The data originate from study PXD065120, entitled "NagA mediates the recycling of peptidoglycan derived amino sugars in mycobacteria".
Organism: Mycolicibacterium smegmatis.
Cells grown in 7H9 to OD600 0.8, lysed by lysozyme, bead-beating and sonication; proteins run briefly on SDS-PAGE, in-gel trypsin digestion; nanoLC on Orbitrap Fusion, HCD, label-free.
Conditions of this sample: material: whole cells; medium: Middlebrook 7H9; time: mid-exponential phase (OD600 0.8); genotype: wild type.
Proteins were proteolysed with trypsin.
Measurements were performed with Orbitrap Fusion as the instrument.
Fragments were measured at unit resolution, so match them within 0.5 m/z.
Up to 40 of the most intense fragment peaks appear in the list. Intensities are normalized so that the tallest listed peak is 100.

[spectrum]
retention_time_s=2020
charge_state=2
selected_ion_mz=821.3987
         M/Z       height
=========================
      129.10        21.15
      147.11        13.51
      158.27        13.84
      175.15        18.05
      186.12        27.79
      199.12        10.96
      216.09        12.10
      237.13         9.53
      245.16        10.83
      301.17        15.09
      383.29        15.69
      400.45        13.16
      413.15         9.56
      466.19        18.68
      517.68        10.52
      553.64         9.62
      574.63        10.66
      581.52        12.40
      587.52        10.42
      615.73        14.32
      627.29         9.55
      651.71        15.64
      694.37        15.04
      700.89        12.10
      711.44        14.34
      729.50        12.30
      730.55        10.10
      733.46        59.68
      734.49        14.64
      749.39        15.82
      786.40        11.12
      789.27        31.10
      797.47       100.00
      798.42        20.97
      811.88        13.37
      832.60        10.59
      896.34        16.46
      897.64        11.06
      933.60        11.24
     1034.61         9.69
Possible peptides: {"NADENTTVPGLM(ox)HVK": "probable, 90%"}
Modified residues: oxidation on M12 | Calculated monoisotopic mass: 1640.7828 Da | Precursor error: +0.0 ppm | Explained intensity: 36% | Bond coverage: 5 of 14 | Taxon: Mycolicibacterium smegmatis
Peaks accounted for: y1-H2O 129.10; y1 147.11; a2 158.27; b2 186.12; b3 301.17; y3 383.29; b4-NH3 413.15; b6-H2O 627.29; y7 797.47; y7 13C 798.42